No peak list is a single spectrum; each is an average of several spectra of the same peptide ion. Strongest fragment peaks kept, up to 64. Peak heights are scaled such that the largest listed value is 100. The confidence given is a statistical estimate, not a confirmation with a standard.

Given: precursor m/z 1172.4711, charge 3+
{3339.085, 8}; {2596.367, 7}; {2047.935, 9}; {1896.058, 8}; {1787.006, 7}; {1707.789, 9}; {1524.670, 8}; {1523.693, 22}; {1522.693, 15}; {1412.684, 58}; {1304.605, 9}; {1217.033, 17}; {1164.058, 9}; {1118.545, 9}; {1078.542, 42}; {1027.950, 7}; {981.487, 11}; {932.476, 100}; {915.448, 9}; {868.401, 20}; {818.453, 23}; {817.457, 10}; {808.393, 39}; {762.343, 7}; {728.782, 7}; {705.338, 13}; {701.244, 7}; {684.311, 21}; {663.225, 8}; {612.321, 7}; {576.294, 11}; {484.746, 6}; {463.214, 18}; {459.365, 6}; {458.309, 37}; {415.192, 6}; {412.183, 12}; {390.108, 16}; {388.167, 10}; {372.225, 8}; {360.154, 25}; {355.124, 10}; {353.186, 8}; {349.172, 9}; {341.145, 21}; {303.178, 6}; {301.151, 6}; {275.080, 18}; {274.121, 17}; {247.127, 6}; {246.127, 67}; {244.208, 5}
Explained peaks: y3 = 349.172 | y4 = 463.214 | y5 = 576.294 | y6 = 705.338 | y7 = 868.401 | y8 = 981.487 | y9 = 1118.545 | y11 = 1304.605 | y13 = 1522.693 | y21++ = 1217.033 | b2 = 274.121 | b3 = 388.167 | b5 = 663.225 | a2 = 246.127 | int. PNE = 341.145 | int. NC(+57.02)D = 390.108 | int. PNEA = 412.183 | a2 M+1 = 247.127 | y13 M+1 = 1523.693
Sequence: C(+57.02)INC(+57.02)DMC(+57.02)EPEC(+57.02)PNEAISMGEHIYEINSDK - very likely
Mods: carbamidomethylation on C1, carbamidomethylation on C4, carbamidomethylation on C7 and carbamidomethylation on C11
Calculated mass: 3514.3914 Da
Bonds covered: 13 of 28
Order not fixed by the main ion series: C1-I2, C4-D5, M6-E8, P9-I16, S17-M18, G19-E20, S27-K29

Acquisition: Taxon: Escherichia coli. Note that fragmentation was by HCD.